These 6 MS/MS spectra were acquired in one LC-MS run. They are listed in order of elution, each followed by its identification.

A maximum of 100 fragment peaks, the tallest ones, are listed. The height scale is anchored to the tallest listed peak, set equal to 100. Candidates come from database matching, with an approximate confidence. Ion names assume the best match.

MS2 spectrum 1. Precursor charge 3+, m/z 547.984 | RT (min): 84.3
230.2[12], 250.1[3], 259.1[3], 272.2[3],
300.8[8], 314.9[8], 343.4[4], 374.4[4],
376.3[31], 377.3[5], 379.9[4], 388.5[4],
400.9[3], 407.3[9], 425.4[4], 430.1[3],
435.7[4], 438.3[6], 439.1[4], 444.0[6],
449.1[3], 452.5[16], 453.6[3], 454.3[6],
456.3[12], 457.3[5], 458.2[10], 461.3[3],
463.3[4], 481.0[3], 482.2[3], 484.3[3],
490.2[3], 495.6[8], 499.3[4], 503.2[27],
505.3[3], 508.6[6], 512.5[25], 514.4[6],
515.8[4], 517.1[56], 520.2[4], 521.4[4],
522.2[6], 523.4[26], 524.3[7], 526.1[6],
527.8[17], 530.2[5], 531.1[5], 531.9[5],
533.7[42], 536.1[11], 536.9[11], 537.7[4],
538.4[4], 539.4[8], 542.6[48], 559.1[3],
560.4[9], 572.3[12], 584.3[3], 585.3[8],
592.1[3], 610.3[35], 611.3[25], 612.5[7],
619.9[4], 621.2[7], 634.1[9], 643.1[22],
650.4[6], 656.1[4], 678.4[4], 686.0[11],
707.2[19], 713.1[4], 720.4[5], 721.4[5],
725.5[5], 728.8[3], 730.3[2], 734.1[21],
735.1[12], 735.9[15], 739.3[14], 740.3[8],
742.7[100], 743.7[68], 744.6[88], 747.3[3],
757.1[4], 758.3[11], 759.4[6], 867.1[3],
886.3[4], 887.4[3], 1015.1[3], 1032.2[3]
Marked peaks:
| m/z | ion |
|---|---|
| 376.3 | y(1) +K[TMT6plex] |
| 523.4 | y(2) +F |
| 610.3 | y(3) +S |
| 739.3 | y(4) +E |
| 572.3 | y(7)²⁺ +EFQ |
| 499.3 | b(2) +[TMT6plex]-LR |
| 314.9 | b(3)²⁺ +E |
| 452.5 | b(5)²⁺ +FQ |
| 517.1 | b(6)²⁺ +E |
| 560.4 | b(7)²⁺ +S |
| 634.1 | b(8)²⁺ +F |
| 377.3 | y(1) iso1 |
| 524.3 | y(2) iso1 |
| 740.3 | y(4) iso1 |
Likeliest peptide: [TMT6plex]-LREFQESFK[TMT6plex]
How sure: very high, 99%

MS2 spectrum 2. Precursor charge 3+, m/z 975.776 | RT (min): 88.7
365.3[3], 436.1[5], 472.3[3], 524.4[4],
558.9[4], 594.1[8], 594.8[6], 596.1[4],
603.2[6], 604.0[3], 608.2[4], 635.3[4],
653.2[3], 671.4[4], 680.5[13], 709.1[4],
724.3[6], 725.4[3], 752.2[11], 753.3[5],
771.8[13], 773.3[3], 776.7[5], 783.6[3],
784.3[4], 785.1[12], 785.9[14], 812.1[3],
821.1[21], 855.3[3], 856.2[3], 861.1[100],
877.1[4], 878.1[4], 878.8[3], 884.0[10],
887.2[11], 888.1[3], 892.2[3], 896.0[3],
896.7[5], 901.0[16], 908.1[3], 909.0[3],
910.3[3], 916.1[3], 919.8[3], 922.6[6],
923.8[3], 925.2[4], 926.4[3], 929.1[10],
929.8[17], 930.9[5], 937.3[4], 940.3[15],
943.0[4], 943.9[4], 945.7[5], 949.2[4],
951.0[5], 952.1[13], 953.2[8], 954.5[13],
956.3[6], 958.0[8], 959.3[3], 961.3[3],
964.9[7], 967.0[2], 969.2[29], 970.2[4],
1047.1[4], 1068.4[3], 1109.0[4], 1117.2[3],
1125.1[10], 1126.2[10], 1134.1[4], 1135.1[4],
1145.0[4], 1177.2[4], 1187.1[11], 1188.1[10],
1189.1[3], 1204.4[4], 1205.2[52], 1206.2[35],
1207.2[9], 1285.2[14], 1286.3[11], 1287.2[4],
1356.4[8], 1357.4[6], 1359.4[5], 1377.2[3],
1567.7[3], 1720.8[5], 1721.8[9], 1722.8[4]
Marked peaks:
| m/z | ion |
|---|---|
| 608.2 | y(4) |
| 709.1 | y(5) +T |
| 969.2 | y(7) +PY |
| 1125.1 | y(9) +GV |
| 1285.2 | y(10) +C[Carbamidomethyl] |
| 1356.4 | y(11) +A |
| 783.6 | y(13)²⁺ +PL |
| 940.3 | y(17)²⁺ |
| 887.2 | b(5) |
| 1205.2 | b(8) +C[Carbamidomethyl]SA |
| 1359.4 | b(10) +PG |
| 680.5 | b(10)²⁺ |
| 785.1 | b(12)²⁺ +PL |
| 821.1 | b(13)²⁺ +A |
| 901.0 | b(14)²⁺ +C[Carbamidomethyl] |
| 929.8 | b(15)²⁺ +G |
| 952.1 | y(7)-NH3 |
| 1117.2 | b(7)-NH3 |
| 861.1 | y(15)²⁺ or y(22)³⁺ |
| 888.1 | b(5) iso1 |
| 953.2 | y(7)-NH3 iso1 |
| 970.2 | y(7) iso1 |
| 1206.2 | b(8) iso1 |
| 1286.3 | y(10) iso1 |
| 1357.4 | y(11) iso1 |
Likeliest peptide: [TMT6plex]-NQYHDC[Carbamidomethyl]SAPGPLAC[Carbamidomethyl]GVPYTC[Carbamidomethyl]C[Carbamidomethyl]IR
How sure: very high, 99%

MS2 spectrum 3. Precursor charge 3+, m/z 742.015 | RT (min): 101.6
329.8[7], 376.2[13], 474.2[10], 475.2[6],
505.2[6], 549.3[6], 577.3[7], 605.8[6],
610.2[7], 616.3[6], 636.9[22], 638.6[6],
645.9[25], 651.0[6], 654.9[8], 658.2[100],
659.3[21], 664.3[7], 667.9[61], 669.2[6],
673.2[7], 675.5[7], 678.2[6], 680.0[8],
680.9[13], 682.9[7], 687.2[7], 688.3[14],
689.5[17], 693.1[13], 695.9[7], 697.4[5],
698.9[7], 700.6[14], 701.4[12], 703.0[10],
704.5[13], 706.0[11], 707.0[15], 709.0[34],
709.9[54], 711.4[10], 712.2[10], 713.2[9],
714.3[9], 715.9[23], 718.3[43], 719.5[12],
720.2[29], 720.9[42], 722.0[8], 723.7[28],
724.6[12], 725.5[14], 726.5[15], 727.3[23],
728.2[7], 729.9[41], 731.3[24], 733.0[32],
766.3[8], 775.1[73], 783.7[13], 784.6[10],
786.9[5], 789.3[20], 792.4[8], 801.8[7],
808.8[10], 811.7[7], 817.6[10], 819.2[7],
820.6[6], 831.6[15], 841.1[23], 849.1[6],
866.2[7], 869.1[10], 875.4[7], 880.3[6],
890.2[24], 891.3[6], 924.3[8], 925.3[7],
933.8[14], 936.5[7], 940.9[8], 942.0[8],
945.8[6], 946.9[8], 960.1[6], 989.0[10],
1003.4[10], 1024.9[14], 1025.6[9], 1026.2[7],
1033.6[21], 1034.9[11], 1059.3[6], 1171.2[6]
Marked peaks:
| m/z | ion |
|---|---|
| 474.2 | y(4) |
| 658.2 | y(6) +PS |
| 789.3 | y(7) +M |
| 890.2 | y(8) +T |
| 549.3 | b(3) +[TMT6plex]-VGY |
| 712.2 | b(4) +Y |
| 841.1 | b(5) +E |
| 667.9 | b(9)²⁺ |
| 718.3 | b(10)²⁺ +T |
| 783.7 | b(11)²⁺ +M |
| 775.1 | b(11)-H2O²⁺ |
| 659.3 | y(6) iso1 |
| 891.3 | y(8) iso1 |
Likeliest peptide: [TMT6plex]-VGYYETDNYTMPSPAMR
How sure: high, 90%

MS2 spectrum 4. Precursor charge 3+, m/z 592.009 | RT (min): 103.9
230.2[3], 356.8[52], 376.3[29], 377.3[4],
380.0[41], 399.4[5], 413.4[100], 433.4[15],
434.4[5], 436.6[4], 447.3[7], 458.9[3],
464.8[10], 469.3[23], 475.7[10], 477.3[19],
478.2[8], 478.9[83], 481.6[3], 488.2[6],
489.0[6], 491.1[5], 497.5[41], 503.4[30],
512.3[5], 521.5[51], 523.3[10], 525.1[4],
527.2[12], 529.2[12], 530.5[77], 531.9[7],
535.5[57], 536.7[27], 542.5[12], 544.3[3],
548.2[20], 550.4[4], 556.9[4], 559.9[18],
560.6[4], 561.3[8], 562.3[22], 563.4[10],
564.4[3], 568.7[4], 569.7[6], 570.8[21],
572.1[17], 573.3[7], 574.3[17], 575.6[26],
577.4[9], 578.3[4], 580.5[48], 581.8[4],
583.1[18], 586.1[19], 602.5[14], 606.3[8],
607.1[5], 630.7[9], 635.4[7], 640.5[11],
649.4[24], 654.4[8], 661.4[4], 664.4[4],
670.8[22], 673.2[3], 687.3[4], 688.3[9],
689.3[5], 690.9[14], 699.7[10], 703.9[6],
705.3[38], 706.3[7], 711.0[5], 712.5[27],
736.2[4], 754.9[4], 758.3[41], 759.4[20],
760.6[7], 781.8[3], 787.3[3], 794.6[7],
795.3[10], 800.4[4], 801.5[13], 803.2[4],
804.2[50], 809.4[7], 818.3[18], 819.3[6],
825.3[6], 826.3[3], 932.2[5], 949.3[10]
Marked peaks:
| m/z | ion |
|---|---|
| 376.3 | y(1) +K[TMT6plex] |
| 477.3 | y(2) +T |
| 705.3 | y(4) +NN |
| 475.7 | y(6)²⁺ +MI |
| 531.9 | y(7)²⁺ +L |
| 712.5 | b(4) |
| 356.8 | b(4)²⁺ |
| 413.4 | b(5)²⁺ +L |
| 478.9 | b(6)²⁺ +M |
| 535.5 | b(7)²⁺ +I |
| 649.4 | b(9)²⁺ +NN |
| 574.3 | y(3)-NH3 |
| 640.5 | b(9)-H2O²⁺ |
| 690.9 | b(10)-H2O²⁺ |
| 586.1 | parent-H2O³⁺ |
| 377.3 | y(1) iso1 |
| 478.2 | y(2) iso1 |
| 706.3 | y(4) iso1 |
Likeliest peptide: [TMT6plex]-TIMHLMINNTK[TMT6plex]
How sure: very high, 99%

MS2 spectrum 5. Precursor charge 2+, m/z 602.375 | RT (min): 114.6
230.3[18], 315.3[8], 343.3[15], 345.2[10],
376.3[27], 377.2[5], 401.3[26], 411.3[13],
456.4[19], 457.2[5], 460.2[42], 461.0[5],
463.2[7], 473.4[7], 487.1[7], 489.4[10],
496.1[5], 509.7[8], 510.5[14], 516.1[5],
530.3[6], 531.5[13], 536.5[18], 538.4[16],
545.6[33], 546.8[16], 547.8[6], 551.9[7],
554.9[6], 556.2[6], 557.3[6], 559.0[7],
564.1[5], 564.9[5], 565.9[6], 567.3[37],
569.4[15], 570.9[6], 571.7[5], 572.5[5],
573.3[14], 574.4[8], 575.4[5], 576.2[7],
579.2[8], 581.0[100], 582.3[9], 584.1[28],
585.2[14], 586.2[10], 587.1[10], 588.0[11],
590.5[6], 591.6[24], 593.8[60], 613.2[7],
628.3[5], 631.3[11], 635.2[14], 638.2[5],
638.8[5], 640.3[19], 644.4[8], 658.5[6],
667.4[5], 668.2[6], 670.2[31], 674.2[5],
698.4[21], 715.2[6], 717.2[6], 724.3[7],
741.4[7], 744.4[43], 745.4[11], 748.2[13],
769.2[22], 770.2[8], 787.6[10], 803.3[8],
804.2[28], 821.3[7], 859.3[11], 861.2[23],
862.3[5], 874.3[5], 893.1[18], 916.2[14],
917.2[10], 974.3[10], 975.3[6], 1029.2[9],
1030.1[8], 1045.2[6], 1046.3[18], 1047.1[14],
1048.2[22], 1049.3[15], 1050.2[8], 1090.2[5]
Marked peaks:
| m/z | ion |
|---|---|
| 564.1 | y(4) |
| 635.2 | y(5) +A |
| 748.2 | y(6) +I |
| 861.2 | y(7) +L |
| 343.3 | b(1) +[TMT6plex]-L |
| 456.4 | b(2) +L |
| 569.4 | b(3) +I |
| 640.3 | b(4) +A |
| 787.6 | b(5) +F |
| 315.3 | a(1) |
| 593.8 | parent-H2O²⁺ |
| 457.2 | b(2) iso1 |
| 862.3 | y(7) iso1 |
Likeliest peptide: [TMT6plex]-LLIAFQNR
How sure: high, 90%

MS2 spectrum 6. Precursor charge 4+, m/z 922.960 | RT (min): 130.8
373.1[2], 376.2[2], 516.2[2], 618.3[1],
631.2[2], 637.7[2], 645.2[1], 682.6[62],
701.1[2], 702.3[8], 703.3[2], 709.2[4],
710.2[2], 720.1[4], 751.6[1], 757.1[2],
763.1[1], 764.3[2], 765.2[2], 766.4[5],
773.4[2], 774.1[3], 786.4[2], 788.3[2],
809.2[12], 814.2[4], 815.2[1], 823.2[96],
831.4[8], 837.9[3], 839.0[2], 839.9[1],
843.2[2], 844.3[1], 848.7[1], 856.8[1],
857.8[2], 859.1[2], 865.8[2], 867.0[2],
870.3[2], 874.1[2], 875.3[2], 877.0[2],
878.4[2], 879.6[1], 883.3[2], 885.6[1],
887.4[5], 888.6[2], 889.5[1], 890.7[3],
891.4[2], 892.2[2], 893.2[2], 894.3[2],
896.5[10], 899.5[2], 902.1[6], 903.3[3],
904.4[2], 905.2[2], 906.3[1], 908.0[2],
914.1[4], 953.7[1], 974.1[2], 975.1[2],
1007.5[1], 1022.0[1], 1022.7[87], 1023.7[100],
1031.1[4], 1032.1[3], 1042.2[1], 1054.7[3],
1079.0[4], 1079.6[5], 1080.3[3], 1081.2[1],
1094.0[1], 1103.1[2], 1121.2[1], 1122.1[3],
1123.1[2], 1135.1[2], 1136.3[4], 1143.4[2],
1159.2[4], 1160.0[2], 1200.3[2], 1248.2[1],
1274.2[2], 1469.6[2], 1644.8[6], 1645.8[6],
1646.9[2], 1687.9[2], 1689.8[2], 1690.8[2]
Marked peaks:
| m/z | ion |
|---|---|
| 376.2 | y(1) +K[TMT6plex] |
| 1080.3 | y(8) |
| 1022.7 | y(17)²⁺ |
| 682.6 | y(17)³⁺ |
| 1079.6 | y(18)²⁺ +L |
| 720.1 | y(18)³⁺ |
| 702.3 | b(4) |
| 902.1 | b(6) +EA |
| 1031.1 | b(7) +E |
| 1159.2 | b(8) +Q |
| 814.2 | b(5)-NH3 |
| 823.2 | b(12)²⁺ or b(19)³⁺ |
| 703.3 | b(4) iso1 |
| 815.2 | b(5)-NH3 iso1 |
| 1081.2 | y(8) iso1 |
| 1160.0 | b(8) iso1 |
Likeliest peptide: [TMT6plex]-QC[Carbamidomethyl]LAEAEQDEQLPPELQEEAAAAAQPEHK[TMT6plex]
How sure: high, 90%

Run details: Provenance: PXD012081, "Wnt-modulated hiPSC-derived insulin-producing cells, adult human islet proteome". Sample from Homo sapiens. Sample details: run type: fraction series; material: hiPSC-derived pancreatic endocrine cells and adult pancreatic islets (mixed in TMT pool); extract: basic pH reversed-phase peptide fraction. Digestion enzyme: trypsin. Instrument used: Orbitrap Fusion. Fragmentation used: CID. Fragment tolerance: 0.5 m/z.